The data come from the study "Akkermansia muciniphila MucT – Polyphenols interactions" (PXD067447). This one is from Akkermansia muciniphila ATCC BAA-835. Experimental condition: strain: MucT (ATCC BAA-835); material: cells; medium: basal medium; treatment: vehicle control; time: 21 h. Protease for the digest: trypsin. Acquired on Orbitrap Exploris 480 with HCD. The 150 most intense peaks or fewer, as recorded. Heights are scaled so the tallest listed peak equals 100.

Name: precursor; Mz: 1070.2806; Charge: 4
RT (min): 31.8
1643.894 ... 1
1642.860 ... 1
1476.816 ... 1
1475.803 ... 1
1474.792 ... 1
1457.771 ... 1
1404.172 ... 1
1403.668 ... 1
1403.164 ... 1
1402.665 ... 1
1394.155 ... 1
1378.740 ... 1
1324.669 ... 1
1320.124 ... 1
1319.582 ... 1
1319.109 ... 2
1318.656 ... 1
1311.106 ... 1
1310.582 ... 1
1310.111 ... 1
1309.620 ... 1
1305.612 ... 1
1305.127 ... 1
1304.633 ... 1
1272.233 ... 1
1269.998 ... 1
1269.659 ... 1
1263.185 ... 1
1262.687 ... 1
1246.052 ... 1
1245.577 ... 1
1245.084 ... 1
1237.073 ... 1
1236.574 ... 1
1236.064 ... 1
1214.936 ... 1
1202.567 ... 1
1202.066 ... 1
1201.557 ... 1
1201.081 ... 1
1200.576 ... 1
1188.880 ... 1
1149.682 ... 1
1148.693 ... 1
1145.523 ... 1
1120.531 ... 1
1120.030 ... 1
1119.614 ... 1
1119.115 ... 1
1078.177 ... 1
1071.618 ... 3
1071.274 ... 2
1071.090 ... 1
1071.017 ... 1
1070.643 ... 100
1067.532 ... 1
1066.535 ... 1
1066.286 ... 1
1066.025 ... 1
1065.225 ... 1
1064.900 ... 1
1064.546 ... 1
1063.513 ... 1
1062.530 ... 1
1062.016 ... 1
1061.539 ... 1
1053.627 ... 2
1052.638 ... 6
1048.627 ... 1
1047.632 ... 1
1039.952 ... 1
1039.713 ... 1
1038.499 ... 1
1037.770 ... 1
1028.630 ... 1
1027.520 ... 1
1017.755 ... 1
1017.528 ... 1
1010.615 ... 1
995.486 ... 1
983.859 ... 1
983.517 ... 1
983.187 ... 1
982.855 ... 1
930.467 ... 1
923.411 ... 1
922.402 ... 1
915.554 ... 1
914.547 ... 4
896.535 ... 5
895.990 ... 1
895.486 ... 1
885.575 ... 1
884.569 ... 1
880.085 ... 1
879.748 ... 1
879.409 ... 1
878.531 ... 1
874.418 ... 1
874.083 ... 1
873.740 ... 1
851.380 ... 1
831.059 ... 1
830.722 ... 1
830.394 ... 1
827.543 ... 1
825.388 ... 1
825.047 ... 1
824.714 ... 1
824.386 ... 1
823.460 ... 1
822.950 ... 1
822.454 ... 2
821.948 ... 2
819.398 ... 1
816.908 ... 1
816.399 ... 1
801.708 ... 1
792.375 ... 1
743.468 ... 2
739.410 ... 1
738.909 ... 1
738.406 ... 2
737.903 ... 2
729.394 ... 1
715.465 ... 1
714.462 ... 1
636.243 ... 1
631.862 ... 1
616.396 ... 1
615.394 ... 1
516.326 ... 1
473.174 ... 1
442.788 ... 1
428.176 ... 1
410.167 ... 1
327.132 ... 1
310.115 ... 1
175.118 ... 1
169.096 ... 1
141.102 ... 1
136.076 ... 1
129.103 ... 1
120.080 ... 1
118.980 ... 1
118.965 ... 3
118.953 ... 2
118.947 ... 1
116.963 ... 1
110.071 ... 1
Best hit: DGHYYSKAPFISHKDIESYYSFPAPDNTYGIVVNVRK, probability 99%
Modified residues: none | Elemental formula: C198H285N49O58 | Monoisotopic mass: 4277.0858 Da | Precursor error: +1.7 ppm | Bond coverage: 21 of 36 | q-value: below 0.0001 | Source protein: Uncharacterized protein (Amuc_0464, B2UNJ0) | Residues: 60-96 | Order taken from the database: D1-H3, S6-K7, P9-K14, D15-I16, E17-S18, P23-A24, P25-D26, N34-K37
Fragment ions: 110.07 imm(H); 120.08 imm(F); 129.10 y1-H2O; 136.08 imm(Y); 310.12 b3; 327.13 int. PDN; 428.18 int. PDNT; 442.79 y8 2+; 473.17 b4; 516.33 y4; 615.39 y5; 616.40 y5 isotope; 631.86 y11 2+; 636.24 b5; 714.46 y6; 715.47 y6 isotope; 729.39 y13-NH3 2+; 737.90 y13 2+; 738.41 y13 2+ isotope; 738.91 y13 2+ 2nd isotope; 739.41 y13 2+ 3rd isotope; 816.40 b14 2+; 816.91 b14 2+ isotope; 821.95 y15 2+; 822.45 y15 2+ isotope; 822.95 y15 2+ 2nd isotope; 827.54 y7; 830.39 b21 3+; 830.72 b21 3+ isotope; 831.06 b21 3+ 2nd isotope; 851.38 b7; 879.41 b22 3+; 879.75 b22 3+ isotope; 880.09 b22 3+ 2nd isotope; 884.57 y8; 885.58 y8 isotope; 895.49 y16 2+; 895.99 y16 2+ isotope; 922.40 b8; 923.41 b8 isotope; 930.47 b16 2+; 1038.50 b18 2+; 1047.63 y9; 1048.63 y9 isotope; 1066.03 parent-NH3 4+; 1120.03 b19 2+; 1120.53 b19 2+ isotope; 1148.69 y10; 1188.88 b31 3+; 1201.08 y21-H2O 2+; 1201.56 b20 2+; 1202.07 b20 2+ isotope; 1202.57 b20 2+ 2nd isotope; 1214.94 y32 3+; 1236.06 b21-H2O 2+; 1236.57 b21-NH3 2+; 1237.07 b21-NH3 2+ isotope; 1245.08 b21 2+; 1245.58 b21 2+ isotope; 1309.62 b22-H2O 2+; 1310.11 b22-NH3 2+; 1394.16 b24-NH3 2+; 1402.67 b24 2+; 1403.16 b24 2+ isotope; 1403.67 b24 2+ 2nd isotope; 1404.17 b24 2+ 3rd isotope; 1457.77 y13-NH3; 1474.79 y13; 1475.80 y13 isotope; 1476.82 y13 2nd isotope; 1642.86 y15